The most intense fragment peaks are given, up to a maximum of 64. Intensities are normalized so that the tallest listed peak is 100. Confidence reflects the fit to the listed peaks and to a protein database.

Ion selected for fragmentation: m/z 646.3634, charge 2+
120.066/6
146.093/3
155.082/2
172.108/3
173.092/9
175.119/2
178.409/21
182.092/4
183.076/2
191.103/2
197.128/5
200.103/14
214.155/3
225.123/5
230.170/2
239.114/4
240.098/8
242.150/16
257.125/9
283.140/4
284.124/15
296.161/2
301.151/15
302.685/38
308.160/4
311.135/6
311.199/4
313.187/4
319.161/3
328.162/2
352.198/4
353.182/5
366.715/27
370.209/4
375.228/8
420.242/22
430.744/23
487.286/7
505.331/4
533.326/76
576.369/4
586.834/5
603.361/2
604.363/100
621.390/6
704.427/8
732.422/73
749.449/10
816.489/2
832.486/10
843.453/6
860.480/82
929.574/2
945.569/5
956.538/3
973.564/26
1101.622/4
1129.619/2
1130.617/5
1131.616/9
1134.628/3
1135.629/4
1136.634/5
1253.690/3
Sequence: [TMTpro]-DIAQQLQAT, high
Monoisotopic mass: 1290.7104 Da
Explained intensity: 66%
Cleavages seen: 8 of 8
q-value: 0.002
Taxon: Homo sapiens
Specificity: one end was not made by the enzyme
Residues the ladder does not order: none
Annotation: 120.07 is y1, 172.11 is internal-AQ-CO, 173.09 is y2-H2O, 191.10 is y2, 200.10 is internal-AQ, 214.16 is internal-QL-CO, 242.15 is internal-QL, 257.13 is internal-QQ, 301.15 is y3-H2O, 313.19 is internal-IAQ, 319.16 is y3, 328.16 is internal-AQQ, 370.21 is internal-QQL, 420.24 is b1, 505.33 is a2, 533.33 is b2, 576.37 is a3, 604.36 is b3, 704.43 is a4, 732.42 is b4, 832.49 is a5, 843.45 is b5-NH3, 860.48 is b5, 945.57 is a6, 956.54 is b6-NH3, 973.56 is b6, 1101.62 is b7

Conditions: Sample species: Homo sapiens. Sample details: strain: HCT116; material: cell lysate; extract: soluble fraction after 48-58 °C heat gradient; multiplexed treatments: water control, O-acetyl-ADP-ribose, ADP-ribose, nicotinamide, NAD, AMP (1 mM each). The protease used was trypsin. Fragmentation by HCD; spectra measured on Orbitrap Fusion Lumos.